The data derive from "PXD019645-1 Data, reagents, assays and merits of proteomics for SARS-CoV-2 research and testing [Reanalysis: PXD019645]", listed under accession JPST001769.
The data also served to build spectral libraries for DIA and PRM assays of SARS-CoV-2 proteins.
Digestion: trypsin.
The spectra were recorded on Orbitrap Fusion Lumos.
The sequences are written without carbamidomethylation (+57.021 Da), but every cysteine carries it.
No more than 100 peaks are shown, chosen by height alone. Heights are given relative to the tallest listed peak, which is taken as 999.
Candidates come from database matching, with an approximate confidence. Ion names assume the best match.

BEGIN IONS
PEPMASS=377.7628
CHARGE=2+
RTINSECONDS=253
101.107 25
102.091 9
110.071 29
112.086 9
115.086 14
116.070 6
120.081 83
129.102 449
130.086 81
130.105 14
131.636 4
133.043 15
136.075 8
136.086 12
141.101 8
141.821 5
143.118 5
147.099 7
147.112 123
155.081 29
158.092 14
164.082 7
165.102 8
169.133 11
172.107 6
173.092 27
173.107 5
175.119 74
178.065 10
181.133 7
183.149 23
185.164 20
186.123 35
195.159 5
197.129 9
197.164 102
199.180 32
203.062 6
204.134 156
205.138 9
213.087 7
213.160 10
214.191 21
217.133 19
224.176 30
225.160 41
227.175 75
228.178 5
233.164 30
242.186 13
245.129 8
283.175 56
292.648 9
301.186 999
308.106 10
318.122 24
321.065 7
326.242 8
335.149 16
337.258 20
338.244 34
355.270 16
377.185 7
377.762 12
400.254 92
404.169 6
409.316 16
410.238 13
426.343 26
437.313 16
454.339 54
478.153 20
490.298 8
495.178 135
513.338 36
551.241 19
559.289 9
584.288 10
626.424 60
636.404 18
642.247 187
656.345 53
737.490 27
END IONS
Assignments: 147.112 y1 +K, 204.134 y2 +G, 301.186 y3 +P, 400.254 y4 +V, 513.338 y5 +L, 626.424 y6 +L, 242.186 b2 +KL, 355.270 b3 +L, 454.339 b4 +V, 129.102 y1-18, 130.086 y1-17, 186.123 y2-18, 283.175 y3-18, 224.176 b2-18, 225.160 b2-17, 337.258 b3-18, 338.244 b3-17, 437.313 b4-17, 101.107 a1, 214.191 a2, 426.343 a4, 377.762 p(2+), 155.081 internal-PG, 169.133 internal-VP-28, 185.164 internal-LV-28, 197.129 internal-VP, 199.180 internal-LL-28, 213.160 internal-LV, 227.175 internal-LL, 326.242 internal-LLV, 130.105 y1-18+i, 205.138 y2+i, 228.178 internal-LL+i
Hits:
1. KLLVPGK [secure, 99%]
Modified residues: none
Calculated mass: 753.5113 Da
Mass error: -0.3 ppm
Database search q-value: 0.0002
Order taken from the database: none